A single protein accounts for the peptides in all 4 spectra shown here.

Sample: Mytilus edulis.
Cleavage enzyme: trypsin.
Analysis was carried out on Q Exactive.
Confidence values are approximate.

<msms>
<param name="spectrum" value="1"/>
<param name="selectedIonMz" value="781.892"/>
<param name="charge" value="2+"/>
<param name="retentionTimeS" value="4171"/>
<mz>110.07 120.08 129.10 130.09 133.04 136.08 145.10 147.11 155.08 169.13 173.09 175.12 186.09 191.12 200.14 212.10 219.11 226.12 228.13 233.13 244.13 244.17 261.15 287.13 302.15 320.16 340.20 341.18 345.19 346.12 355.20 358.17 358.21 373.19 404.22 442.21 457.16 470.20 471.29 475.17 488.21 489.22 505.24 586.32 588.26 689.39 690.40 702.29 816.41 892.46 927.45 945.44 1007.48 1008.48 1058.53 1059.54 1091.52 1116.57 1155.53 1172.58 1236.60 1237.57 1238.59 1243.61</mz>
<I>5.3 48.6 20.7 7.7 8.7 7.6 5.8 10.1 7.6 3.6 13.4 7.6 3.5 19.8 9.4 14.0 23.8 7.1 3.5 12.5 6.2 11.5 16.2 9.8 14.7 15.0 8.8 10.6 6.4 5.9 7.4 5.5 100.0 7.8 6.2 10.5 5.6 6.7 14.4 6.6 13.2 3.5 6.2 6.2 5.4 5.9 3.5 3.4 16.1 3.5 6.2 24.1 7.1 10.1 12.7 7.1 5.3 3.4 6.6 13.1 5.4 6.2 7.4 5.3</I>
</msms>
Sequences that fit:
1. FATANIETEDIPNK	very high, 99%
What each peak is: 147.11 -> y1, 261.15 -> y2, 358.21 -> y3, 471.29 -> y4, 586.32 -> y5, 816.41 -> y7, 945.44 -> y8, 1058.53 -> y9, 1172.58 -> y10, 1243.61 -> y11, 219.11 -> b2, 320.16 -> b3, 505.24 -> b5, 129.10 -> y1-H2O, 130.09 -> y1-NH3, 244.13 -> y2-NH3, 340.20 -> y3-H2O, 341.18 -> y3-NH3, 927.45 -> y8-H2O, 302.15 -> b3-H2O, 373.19 -> b4-H2O, 488.21 -> b5-NH3, 191.12 -> a2, 145.10 -> internal-AT-CO, 155.08 -> internal-AT-H2O, 173.09 -> internal-AT, 186.09 -> internal-AN, 200.14 -> internal-NI-CO, 212.10 -> internal-PN, 228.13 -> internal-NI, 287.13 -> internal-TAN, 346.12 -> internal-TED, 358.17 -> internal-ATAN, 475.17 -> internal-ETED, 120.08 -> immonium F

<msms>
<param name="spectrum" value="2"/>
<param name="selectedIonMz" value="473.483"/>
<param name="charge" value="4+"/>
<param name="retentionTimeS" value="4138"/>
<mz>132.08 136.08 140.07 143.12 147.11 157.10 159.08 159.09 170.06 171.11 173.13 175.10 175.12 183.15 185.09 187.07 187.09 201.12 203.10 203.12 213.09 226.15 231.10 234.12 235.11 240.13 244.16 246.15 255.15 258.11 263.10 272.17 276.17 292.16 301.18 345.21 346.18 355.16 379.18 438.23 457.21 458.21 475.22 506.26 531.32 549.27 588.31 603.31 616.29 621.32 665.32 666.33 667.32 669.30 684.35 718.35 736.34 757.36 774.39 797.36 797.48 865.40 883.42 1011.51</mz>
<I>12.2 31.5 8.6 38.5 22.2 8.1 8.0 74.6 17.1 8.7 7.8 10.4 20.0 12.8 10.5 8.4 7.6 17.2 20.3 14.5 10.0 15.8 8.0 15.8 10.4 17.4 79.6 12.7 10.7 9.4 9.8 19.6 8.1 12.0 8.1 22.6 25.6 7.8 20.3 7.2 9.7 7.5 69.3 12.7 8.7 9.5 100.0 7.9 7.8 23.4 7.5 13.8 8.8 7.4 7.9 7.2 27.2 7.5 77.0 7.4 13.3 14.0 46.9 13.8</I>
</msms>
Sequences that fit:
1. TTEKDAAYKFDFETPK	very high, 99%
What each peak is: 147.11 -> y1, 244.16 -> y2, 345.21 -> y3, 621.32 -> y5, 736.34 -> y6, 883.42 -> y7, 1011.51 -> y8, 506.26 -> y8 2+, 203.10 -> b2, 226.15 -> y2-H2O, 603.31 -> y5-H2O, 865.40 -> y7-H2O, 185.09 -> b2-H2O, 175.10 -> a2, 258.11 -> internal-DAA, 136.08 -> immonium Y

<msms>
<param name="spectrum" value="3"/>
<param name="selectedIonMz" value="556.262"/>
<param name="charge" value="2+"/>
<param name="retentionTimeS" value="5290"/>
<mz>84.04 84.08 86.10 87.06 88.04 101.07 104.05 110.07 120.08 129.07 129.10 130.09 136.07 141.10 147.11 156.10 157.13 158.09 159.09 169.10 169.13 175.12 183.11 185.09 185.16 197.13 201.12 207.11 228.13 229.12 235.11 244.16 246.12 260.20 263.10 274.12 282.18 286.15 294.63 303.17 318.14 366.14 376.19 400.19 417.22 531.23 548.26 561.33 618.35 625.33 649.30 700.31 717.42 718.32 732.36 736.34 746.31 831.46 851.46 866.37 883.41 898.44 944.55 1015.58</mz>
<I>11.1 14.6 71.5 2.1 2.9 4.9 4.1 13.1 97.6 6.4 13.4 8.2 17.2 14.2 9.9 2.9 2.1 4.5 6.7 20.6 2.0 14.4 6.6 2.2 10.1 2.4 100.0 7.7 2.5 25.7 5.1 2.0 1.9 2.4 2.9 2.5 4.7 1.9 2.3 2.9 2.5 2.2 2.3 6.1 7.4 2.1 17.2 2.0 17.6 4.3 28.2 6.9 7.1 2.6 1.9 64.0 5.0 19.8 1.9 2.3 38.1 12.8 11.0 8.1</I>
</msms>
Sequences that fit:
1. DLFSTMNQR	very high, 99%
What each peak is: 175.12 -> y1, 303.17 -> y2, 417.22 -> y3, 548.26 -> y4, 649.30 -> y5, 736.34 -> y6, 883.41 -> y7, 229.12 -> b2, 376.19 -> b3, 158.09 -> y1-NH3, 286.15 -> y2-NH3, 400.19 -> y3-NH3, 531.23 -> y4-NH3, 718.32 -> y6-H2O, 866.37 -> y7-NH3, 88.04 -> a1, 201.12 -> a2, 207.11 -> internal-FS-CO, 235.11 -> internal-FS, 84.04 -> immonium Q-NH3, 86.10 -> immonium L/I, 87.06 -> immonium N, 101.07 -> immonium Q, 104.05 -> immonium M, 120.08 -> immonium F

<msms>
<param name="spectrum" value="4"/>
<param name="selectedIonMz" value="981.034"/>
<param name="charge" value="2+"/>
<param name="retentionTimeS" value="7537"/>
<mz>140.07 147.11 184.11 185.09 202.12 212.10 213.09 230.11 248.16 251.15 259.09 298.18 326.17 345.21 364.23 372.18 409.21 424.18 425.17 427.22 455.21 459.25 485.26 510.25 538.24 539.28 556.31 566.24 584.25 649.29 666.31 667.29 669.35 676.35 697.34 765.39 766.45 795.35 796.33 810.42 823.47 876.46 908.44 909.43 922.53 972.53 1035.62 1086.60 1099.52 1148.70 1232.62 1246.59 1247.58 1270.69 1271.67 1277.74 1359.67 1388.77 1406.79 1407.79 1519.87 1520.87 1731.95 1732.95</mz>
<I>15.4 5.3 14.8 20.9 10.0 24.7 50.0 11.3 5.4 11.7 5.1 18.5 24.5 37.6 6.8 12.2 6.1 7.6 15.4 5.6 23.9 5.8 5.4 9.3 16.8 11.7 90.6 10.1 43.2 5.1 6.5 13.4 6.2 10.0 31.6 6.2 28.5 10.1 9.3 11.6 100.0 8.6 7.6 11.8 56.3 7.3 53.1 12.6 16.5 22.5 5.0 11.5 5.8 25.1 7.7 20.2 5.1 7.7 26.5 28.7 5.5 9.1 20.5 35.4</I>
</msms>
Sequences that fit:
1. QTPDIEEIIVGPLPNPTK	very high, 99%
What each peak is: 147.11 -> y1, 248.16 -> y2, 345.21 -> y3, 459.25 -> y4, 556.31 -> y5, 766.45 -> y7, 823.47 -> y8, 922.53 -> y9, 1035.62 -> y10, 1148.70 -> y11, 1277.74 -> y12, 1406.79 -> y13, 1519.87 -> y14, 1731.95 -> y16, 230.11 -> b2, 539.28 -> y5-NH3, 1388.77 -> y13-H2O, 212.10 -> b2-H2O, 213.09 -> b2-NH3, 424.18 -> b4-H2O, 425.17 -> b4-NH3, 666.31 -> b6-H2O, 667.29 -> b6-NH3, 795.35 -> b7-H2O, 796.33 -> b7-NH3, 908.44 -> b8-H2O, 202.12 -> a2, 259.09 -> internal-EE, 326.17 -> internal-PDI, 372.18 -> internal-IEE, 427.22 -> internal-TPDI, 455.21 -> internal-PDIE, 485.26 -> internal-IEEI, 584.25 -> internal-PDIEE, 697.34 -> internal-PDIEEI, 1407.79 -> y13 isotope, 1520.87 -> y14 isotope, 1732.95 -> y16 isotope

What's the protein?
Amine oxidase (MEDL_41478, A0A8S3TAR4).

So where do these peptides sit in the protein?
QTPDIEEIIVGPLPNPTK (7-24), DLFSTMNQR (171-179), FATANIETEDIPNK (419-432), TTEKDAAYKFDFETPK (452-467).

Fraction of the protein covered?
57 of the 663 residues, or 9%.